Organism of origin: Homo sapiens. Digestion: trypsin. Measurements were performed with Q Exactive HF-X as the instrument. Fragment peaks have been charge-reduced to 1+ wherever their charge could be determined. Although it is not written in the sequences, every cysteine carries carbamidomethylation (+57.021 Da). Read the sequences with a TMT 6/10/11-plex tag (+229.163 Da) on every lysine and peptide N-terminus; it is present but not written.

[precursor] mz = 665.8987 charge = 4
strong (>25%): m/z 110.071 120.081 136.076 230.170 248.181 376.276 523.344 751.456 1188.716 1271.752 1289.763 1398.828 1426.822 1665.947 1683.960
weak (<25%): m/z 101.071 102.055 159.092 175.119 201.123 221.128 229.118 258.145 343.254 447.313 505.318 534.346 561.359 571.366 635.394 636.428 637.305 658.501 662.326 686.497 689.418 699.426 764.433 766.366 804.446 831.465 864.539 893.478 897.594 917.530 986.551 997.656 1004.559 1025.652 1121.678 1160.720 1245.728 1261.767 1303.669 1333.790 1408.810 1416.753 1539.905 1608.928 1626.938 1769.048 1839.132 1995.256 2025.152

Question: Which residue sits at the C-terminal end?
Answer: That is lysine (K).

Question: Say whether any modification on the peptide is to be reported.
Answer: No, nothing to report.

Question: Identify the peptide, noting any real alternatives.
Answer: KVPNQYTHLSGLLDIFK, probability 99%

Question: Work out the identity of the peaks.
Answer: immonium Q at 101.071; immonium H at 110.071; immonium F at 120.081; immonium Y at 136.076; int. LS at 201.123; int. LD at 229.118; whole tag at 230.170; int. LSG at 258.145; y1+ at 376.276; y2+ at 523.344; y3+ at 636.428; a2+ at 658.501; b2+ at 686.497; y4+ at 751.456; y5+ at 864.539; b4+ at 897.594; a5+ at 997.656; b14-NH3++ at 1004.559; b5+ at 1025.652; y8+ at 1121.678; a6+ at 1160.720; b6+ at 1188.716; a7+ at 1261.767; b7-H2O+ at 1271.752; b7+ at 1289.763; a8+ at 1398.828; b8-H2O+ at 1408.810; b8+ at 1426.822; b9+ at 1539.905; b10-H2O+ at 1608.928; b10+ at 1626.938; b11-H2O+ at 1665.947; b11+ at 1683.960; b14+ at 2025.152

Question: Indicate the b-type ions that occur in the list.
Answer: b2, b4, b5, b6, b7, b8, b9, b10, b11 and b14.

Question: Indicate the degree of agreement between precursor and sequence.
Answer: The calculated value is m/z 665.8990, and the resulting error is -0.5 ppm.

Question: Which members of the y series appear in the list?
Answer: y1, y2, y3, y4, y5 and y8.

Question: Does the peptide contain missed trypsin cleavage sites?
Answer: The number of missed sites is 1: after K1.